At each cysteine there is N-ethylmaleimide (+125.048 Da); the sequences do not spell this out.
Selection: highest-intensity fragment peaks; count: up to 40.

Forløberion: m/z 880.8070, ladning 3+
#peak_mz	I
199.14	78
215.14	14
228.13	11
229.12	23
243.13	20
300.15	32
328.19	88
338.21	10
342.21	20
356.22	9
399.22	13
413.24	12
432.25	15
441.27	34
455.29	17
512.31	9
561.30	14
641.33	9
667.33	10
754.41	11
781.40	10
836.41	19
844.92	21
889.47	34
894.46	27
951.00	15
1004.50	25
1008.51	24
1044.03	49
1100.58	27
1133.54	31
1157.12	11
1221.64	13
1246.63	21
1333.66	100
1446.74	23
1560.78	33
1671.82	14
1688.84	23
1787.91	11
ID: VVELLADIVQNISLEDSQIEKER (prob. 99%)
Modifications: none
Elemental formula: C114H194N30O41
Theoretical neutral mass: 2639.4018 Da
Protein match: Cytochrome b-c1 complex subunit 1, mitochondrial (Uqcrc1, Q68FY0)
Position in protein: 143-165
Neutral mass: 2639.399 Da
Annotation: 1333.66 -> y11 | 328.19 -> b3 | 199.14 -> b2 | 1044.03 -> y18++ | 441.27 -> b4 | 889.47 -> y7 | 1560.78 -> y13 | 300.15 -> int LAD | 1133.54 -> y9 | 894.46 -> y15++ | 1100.58 -> y19++ | 1004.50 -> y8 | 1008.51 -> y17++ | 229.12 -> int VE | 1688.84 -> y14 | 1446.74 -> y12 | 1246.63 -> y10 | 844.92 -> y14++ | 243.13 -> int EL | 836.41 -> y14-NH3++ | 455.29 -> int VELL | 432.25 -> y3 | 951.00 -> y16++ | 215.14 -> int EL-CO | 561.30 -> y4 | 1671.82 -> y14-NH3 | 399.22 -> int ADIV | 1221.64 -> y21++ | 413.24 -> int LLAD | 228.13 -> int VQ | 1157.12 -> y20++ | 1787.91 -> y15 | 667.33 -> y11++ | 338.21 -> int ELL-H2O | 356.22 -> int ELL

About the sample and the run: Derived from Rattus norvegicus. Sample conditions: material: cardiac mitochondria; treatment: ex vivo ischemia-reperfusion; medium: hyperglycemic Krebs-Henseleit buffer. The enzyme used for digestion was trypsin. For these measurements the instrument was Q Exactive HF.